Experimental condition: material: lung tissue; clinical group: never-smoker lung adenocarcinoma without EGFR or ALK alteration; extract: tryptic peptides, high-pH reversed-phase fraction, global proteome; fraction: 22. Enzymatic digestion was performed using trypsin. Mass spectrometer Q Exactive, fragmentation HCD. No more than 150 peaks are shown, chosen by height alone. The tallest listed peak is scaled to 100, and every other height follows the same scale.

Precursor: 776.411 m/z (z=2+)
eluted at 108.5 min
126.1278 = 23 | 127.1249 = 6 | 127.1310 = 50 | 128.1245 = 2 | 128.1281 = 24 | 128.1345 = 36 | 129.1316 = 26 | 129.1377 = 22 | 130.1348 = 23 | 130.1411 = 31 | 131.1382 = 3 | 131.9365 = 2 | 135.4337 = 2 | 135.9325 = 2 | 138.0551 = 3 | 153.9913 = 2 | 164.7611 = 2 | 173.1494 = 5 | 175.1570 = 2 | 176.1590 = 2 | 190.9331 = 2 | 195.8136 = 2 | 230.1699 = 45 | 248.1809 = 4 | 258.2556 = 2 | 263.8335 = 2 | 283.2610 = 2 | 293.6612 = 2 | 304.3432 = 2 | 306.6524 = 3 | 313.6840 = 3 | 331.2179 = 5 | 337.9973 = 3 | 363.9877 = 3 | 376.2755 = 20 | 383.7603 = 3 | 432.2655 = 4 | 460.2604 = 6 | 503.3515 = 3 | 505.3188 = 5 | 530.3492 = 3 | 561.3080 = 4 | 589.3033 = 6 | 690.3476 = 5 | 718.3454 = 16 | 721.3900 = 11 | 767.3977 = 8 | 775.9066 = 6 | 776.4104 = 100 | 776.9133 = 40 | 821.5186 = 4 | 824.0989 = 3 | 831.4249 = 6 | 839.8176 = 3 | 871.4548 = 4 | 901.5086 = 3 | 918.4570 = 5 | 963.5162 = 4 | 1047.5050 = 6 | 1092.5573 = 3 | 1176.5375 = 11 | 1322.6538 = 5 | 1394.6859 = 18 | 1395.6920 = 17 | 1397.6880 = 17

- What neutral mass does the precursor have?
  1550.807 Da, from (m/z − 1.00728) × 2.

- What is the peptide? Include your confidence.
  [TMT6plex]-TEEELSEEK[TMT6plex]
Assignment confidence: 99%
Not ruled out: none close

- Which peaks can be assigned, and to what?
  126.1278: reporter ion
127.1249: reporter ion
127.1310: reporter ion
128.1245: reporter ion
128.1281: reporter ion
128.1345: reporter ion
129.1316: reporter ion
129.1377: reporter ion
130.1348: reporter ion
130.1411: reporter ion
131.1382: reporter ion
230.1699: cleaved tag
331.2179: b1
376.2755: y1
432.2655: a2
460.2604: b2
505.3188: y2
561.3080: a3
589.3033: b3
690.3476: a4
718.3454: b4
721.3900: y4
767.3977: p-H2O^2
776.4104: p^2
776.9133: p^2 iso1
831.4249: b5
918.4570: b6
963.5162: y6
1047.5050: b7
1092.5573: y7
1176.5375: b8

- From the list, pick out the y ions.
  y1, y2, y4, y6 and y7.